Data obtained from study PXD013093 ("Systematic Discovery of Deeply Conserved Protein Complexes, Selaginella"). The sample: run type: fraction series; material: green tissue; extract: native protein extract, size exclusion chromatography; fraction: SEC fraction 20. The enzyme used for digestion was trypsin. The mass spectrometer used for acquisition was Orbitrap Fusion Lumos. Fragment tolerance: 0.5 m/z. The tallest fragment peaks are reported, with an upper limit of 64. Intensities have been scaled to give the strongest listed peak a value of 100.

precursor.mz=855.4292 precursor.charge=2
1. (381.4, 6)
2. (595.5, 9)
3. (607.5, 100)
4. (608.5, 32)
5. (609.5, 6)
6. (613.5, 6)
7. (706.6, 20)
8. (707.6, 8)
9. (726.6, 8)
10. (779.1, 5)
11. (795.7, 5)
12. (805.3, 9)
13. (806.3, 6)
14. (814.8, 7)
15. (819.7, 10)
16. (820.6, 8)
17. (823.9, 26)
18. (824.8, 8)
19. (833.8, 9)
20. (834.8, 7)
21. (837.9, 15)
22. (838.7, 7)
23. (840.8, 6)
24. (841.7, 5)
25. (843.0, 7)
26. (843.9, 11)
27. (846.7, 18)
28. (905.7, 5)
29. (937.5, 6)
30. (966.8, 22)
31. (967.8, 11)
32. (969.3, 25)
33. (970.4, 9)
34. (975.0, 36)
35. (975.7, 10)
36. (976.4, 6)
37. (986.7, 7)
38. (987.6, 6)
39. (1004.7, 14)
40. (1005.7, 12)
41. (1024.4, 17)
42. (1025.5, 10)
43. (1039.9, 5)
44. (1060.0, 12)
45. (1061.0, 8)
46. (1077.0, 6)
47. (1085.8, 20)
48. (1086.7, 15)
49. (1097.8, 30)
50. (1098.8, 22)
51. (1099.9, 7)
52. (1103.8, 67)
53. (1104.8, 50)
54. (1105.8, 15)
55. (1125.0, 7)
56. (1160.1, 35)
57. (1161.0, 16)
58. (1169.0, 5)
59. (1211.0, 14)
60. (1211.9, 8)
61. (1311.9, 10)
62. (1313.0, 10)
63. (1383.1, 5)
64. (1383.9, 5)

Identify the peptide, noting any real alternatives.
#1 TPEATLMM[Oxidation]LVPEAYK [0.95]

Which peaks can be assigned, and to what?
607.5 -> y5+; 706.6 -> y6+ +V; 819.7 -> y7+ +L; 966.8 -> y8+ +M[Oxidation]; 1097.8 -> y9+ +M; 1211.0 -> y10+ +L; 1311.9 -> y11+ +T; 805.3 -> y14++ +PEA; 613.5 -> b6+; 1004.7 -> b9+ +MM[Oxidation]L; 1103.8 -> b10+ +V; 595.5 -> b6-H2O+; 726.6 -> b7-H2O+; 986.7 -> b9-H2O+; 1085.8 -> b10-H2O+; 846.7 -> parent-H2O++; 608.5 -> y5+ isotope; 707.6 -> y6+ isotope; 967.8 -> y8+ isotope; 987.6 -> b9-H2O+ isotope; 1086.7 -> b10-H2O+ isotope; 1098.8 -> y9+ isotope; 1104.8 -> b10+ isotope; 1211.9 -> y10+ isotope; 1313.0 -> y11+ isotope

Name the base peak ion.
The peak at m/z 607.5 is the ion y5+, which here means the last 5 residues (PEAYK), charge 1+.

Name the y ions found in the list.
y5, y6, y7, y8, y9, y10, y11 and y14.